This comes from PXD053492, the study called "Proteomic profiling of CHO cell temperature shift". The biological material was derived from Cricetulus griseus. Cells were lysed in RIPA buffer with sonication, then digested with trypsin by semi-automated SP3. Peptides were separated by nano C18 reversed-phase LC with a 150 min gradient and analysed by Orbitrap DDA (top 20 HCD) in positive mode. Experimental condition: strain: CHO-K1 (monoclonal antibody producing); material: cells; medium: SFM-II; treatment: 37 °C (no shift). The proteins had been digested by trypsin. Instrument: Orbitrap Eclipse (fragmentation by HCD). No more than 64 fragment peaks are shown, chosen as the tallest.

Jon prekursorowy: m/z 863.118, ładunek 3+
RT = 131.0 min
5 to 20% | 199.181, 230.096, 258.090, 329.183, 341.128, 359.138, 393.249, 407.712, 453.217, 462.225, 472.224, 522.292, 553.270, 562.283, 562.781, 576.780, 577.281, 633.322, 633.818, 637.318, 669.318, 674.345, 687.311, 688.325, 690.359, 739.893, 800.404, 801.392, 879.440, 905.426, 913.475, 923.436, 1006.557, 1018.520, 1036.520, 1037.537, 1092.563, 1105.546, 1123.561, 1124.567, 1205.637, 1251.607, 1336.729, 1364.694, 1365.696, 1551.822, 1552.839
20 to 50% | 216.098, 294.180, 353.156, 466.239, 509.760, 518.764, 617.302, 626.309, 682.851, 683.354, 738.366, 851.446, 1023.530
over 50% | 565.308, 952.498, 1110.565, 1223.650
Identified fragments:
mz,ion
294.18,y(2)
393.25,y(3)
522.29,y(4)
637.32,y(5)
738.37,y(6)
851.45,y(7)
952.50,y(8)
1023.53,y(9)
1110.57,y(10)
1223.65,y(11)
1336.73,y(12)
1551.82,y(14)
216.10,b(2)
353.16,b(3)
466.24,b(4)
565.31,b(5)
923.44,b(8)
462.23,b(8)^2+
1036.52,b(9)
518.76,b(9)^2+
1123.56,b(10)
562.28,b(10)^2+
1251.61,b(11)
626.31,b(11)^2+
1364.69,b(12)
682.85,b(12)^2+
1092.56,y(10)-18
1205.64,y(11)-18
905.43,b(8)-18
453.22,b(8)-18^2+
1018.52,b(9)-18
509.76,b(9)-18^2+
1105.55,b(10)-18
553.27,b(10)-18^2+
617.30,b(11)-18^2+
674.35,b(12)-17^2+
230.10,PC(cam)-28 internal
258.09,PC(cam) internal
329.18,ISQ internal
341.13,PC(cam)T-18 internal
359.14,PC(cam)T internal
472.22,PC(cam)TI internal
687.31,PC(cam)TISQ internal
562.78,b(10)^2+ isotope
683.35,b(12)^2+ isotope
1124.57,b(10) isotope
1365.70,b(12) isotope
1552.84,y(14) isotope
Rank 1: SQHIVPC(cam)TISQLLSATLTDEVFK (99%)
Formula: C114H187N29O37S; Bonds covered: 18 of 22; Stretches of unproven order: S1-Q2, P6-T8, F22-K23